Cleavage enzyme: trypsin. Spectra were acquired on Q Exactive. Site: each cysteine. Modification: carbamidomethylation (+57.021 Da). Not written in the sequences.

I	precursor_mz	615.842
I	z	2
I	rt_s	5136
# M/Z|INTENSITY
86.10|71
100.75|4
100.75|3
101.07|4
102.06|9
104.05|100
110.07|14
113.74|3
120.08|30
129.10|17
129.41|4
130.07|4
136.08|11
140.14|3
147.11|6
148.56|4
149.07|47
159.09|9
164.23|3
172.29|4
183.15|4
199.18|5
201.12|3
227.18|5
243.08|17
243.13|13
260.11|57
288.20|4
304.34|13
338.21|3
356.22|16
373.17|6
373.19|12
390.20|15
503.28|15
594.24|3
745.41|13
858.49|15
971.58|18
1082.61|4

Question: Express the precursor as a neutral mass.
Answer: By the relation M = (m/z − 1.00728) × 2, M is 1229.669 Da.

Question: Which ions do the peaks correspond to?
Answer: {"147.11": "y(1)+ +K", "390.20": "y(3)+ +NE", "503.28": "y(4)+ +L", "745.41": "y(6)+ +EI", "858.49": "y(7)+ +L", "971.58": "y(8)+ +L", "260.11": "b(2)+ +MQ", "373.19": "b(3)+ +L", "129.10": "y(1)-H2O+", "373.17": "y(3)-NH3+", "1082.61": "y(9)-NH3+", "243.08": "b(2)-NH3+", "199.18": "internal LL-CO", "227.18": "internal LL", "243.13": "internal LE", "338.21": "internal LLE-H2O", "356.22": "internal LLE", "86.10": "imm(L/I)", "101.07": "imm(Q)", "102.06": "imm(E)", "104.05": "imm(M)"}

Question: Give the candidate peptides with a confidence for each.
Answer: MQLLEILNEK (99%)

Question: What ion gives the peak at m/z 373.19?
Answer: The peak at m/z 373.19 is the ion b(3)+, which here means the first 3 residues (MQL), charge 1+.